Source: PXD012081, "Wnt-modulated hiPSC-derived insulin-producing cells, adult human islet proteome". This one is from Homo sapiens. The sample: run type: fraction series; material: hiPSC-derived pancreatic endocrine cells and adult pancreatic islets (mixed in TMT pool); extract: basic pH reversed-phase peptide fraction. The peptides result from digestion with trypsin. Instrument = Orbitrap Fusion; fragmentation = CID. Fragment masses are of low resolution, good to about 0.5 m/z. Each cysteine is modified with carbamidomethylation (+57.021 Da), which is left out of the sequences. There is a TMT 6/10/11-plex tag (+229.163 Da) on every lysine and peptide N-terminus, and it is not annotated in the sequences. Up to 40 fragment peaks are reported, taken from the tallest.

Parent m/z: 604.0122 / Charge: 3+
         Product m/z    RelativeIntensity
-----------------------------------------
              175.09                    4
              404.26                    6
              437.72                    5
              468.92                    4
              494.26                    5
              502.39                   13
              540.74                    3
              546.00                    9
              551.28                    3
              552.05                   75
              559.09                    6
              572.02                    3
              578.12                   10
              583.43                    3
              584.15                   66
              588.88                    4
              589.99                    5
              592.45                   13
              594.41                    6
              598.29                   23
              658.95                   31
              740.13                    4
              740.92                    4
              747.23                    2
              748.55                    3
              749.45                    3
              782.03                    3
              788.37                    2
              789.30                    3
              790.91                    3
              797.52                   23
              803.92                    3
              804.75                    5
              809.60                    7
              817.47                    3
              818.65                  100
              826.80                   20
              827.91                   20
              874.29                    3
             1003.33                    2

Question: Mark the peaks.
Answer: y(1) (175.09), y(3) (494.26), y(6)(2+) (404.26), y(7)(2+) (468.92), b(5)(2+) (502.39), b(6)(2+) (559.09), b(7)(2+) (594.41), b(8)(2+) (658.95), b(10)(2+) (818.65), b(10)(3+) (546.00), precursor-18(3+) (598.29)

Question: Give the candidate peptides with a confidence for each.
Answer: SAKEEIAEYRR
Match probability: 99%
Runners-up: none

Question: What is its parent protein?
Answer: Neurofilament medium polypeptide (NEFM, P07197), residues 312 to 322.

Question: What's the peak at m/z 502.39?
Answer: m/z 502.39 represents b(5)(2+), namely the first 5 residues (SAKEE), charge 2+.